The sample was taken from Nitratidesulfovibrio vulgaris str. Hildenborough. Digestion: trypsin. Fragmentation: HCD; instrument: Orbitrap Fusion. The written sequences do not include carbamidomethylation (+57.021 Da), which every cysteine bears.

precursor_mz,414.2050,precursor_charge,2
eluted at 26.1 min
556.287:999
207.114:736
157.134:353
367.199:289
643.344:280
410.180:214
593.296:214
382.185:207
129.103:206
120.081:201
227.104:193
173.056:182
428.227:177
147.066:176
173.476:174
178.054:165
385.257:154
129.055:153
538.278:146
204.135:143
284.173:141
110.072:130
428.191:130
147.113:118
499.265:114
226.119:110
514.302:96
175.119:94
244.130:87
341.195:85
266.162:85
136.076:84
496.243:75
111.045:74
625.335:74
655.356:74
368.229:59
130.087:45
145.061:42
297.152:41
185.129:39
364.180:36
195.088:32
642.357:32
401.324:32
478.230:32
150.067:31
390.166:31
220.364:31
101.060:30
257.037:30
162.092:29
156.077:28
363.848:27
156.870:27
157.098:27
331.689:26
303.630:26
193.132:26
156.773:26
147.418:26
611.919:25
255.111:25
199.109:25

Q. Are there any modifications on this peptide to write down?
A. No, none.

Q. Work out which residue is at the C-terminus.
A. It is lysine (K).

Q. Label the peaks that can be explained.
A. 147.113: y1, 284.173: y2, 341.195: y3, 428.227: y4, 499.265: y5, 556.287: y6, 655.356: y7, 173.056: b2, 129.103: y1-H2O, 130.087: y1-NH3, 266.162: y2-H2O, 538.278: y6-H2O, 145.061: a2, 244.130: a3, 110.072: imm(H)

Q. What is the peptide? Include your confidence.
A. DGVGASGHK
Confidence: secure, 99%

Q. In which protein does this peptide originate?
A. Adenylyl-sulphate reductase, alpha subunit (aprA, Q72DT2), residues 462 to 470.

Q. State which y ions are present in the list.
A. y1, y2, y3, y4, y5, y6 and y7.

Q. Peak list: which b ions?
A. b2.